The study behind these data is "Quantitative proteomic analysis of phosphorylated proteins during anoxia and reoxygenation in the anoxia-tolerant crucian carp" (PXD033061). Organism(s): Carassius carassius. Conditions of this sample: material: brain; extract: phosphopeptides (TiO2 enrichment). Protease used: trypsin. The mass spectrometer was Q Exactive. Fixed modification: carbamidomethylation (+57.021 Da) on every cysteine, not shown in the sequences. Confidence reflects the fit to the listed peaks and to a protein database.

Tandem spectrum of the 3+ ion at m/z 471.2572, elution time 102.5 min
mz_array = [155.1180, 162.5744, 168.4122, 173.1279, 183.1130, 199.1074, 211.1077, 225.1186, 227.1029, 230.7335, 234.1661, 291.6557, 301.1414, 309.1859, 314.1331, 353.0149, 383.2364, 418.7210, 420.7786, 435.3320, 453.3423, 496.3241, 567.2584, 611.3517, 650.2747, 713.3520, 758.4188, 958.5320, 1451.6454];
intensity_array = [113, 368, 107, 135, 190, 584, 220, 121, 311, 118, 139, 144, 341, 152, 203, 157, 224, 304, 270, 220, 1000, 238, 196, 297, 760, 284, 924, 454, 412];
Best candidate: INPESIFDIHVK
ID confidence: 90%
Other possibilities: none
Molecular formula: C65H102N16O19 | Calculated mass: 1410.7507 Da | Error: -0.7 ppm | Measured neutral mass: 1410.750 Da | Order not shown by the fragments: I1-E4, S5-I6, H10-K12
Fragment annotation: b2-NH3 = 211.1077, internal-PES = 314.1331, y3 = 383.2364, y4 = 496.3241, y5 = 611.3517, y6 = 758.4188, y8 = 958.5320